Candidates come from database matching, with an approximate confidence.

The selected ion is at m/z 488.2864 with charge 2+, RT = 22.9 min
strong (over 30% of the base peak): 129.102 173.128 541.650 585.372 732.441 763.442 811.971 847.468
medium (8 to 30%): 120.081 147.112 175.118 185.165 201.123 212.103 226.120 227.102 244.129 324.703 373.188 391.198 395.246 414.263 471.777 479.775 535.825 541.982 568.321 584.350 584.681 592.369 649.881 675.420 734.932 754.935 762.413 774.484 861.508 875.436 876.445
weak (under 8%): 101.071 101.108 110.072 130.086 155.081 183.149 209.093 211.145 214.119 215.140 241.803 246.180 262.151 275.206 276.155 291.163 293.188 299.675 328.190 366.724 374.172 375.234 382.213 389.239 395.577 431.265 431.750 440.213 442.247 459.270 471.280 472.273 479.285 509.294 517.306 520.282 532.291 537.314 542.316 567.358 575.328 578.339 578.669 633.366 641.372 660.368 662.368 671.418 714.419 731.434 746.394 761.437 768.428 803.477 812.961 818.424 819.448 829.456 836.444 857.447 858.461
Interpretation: KDFPILSR [0.99]
Mods: none | Chemical formula: C45H74N12O12 | Calculated monoisotopic mass: 974.5549 Da | Matched intensity: 32% | Organism: Cellulophaga lytica | Neutral mass: 974.558 Da | Residues the ladder does not order: P4-I5
Peaks accounted for: 101.108 is a1+, 120.081 is imm(F), 175.118 is y1+, 226.120 is b2-H2O+, 227.102 is b2-NH3+, 244.129 is b2+, 262.151 is y2+, 293.188 is y5++, 366.724 is y6++, 373.188 is b3-H2O+, 374.172 is b3-NH3+, 375.234 is y3+, 391.198 is b3+, 479.775 is precursor-NH3++, 567.358 is y5-H2O+, 585.372 is y5+, 714.419 is b6+, 732.441 is y6+, 829.456 is y7-H2O+, 847.468 is y7+

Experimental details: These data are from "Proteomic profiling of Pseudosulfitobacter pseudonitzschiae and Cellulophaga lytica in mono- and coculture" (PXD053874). Species in the dataset: Cellulophaga lytica and Pseudosulfitobacter pseudonitzschiae. Conditions of this sample: material: cells from agar colonies; medium: RMAR agar (1.2% agar). The digesting enzyme was trypsin. Instrument and fragmentation method: Orbitrap Exploris 480, HCD.